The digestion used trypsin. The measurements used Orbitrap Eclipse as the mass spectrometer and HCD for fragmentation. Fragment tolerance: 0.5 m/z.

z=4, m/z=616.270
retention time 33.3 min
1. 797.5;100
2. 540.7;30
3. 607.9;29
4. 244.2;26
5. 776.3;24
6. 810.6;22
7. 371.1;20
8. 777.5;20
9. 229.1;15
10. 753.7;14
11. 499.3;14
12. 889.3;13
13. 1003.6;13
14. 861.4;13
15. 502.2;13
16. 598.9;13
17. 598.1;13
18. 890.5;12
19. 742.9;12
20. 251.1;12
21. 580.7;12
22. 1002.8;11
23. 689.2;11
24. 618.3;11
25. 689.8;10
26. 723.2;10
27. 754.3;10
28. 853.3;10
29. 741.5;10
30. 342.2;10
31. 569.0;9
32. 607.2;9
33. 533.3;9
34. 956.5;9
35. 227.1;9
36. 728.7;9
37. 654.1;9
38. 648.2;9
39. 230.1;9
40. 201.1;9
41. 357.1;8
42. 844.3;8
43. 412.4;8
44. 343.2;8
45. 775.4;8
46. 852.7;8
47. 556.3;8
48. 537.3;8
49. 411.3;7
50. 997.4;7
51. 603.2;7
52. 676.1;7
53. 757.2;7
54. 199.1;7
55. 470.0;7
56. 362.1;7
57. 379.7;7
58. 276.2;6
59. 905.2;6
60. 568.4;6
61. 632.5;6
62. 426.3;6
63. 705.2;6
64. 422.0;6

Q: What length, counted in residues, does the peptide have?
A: 20 amino acid residues.

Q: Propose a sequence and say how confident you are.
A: IHC[Carbamidomethyl]WGSQSENRPSFQDC[Carbamidomethyl]EPK, probability 99%

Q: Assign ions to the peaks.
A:
244.2  y_2
533.3  y_4
648.2  y_5
776.3  y_6
632.5  y_10++
689.2  y_11++
753.7  y_12++
797.5  y_13++
861.4  y_14++
251.1  b_2
411.3  b_3
741.5  b_6
371.1  b_6++
956.5  b_8
844.3  b_14++
227.1  y_2-NH3

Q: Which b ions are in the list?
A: b2, b3, b6, b8 and b14.

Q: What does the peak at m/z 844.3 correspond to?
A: The ion b_14++ gives the peak at m/z 844.3; it corresponds to the first 14 residues (IHCWGSQSENRPSF), charge 2+.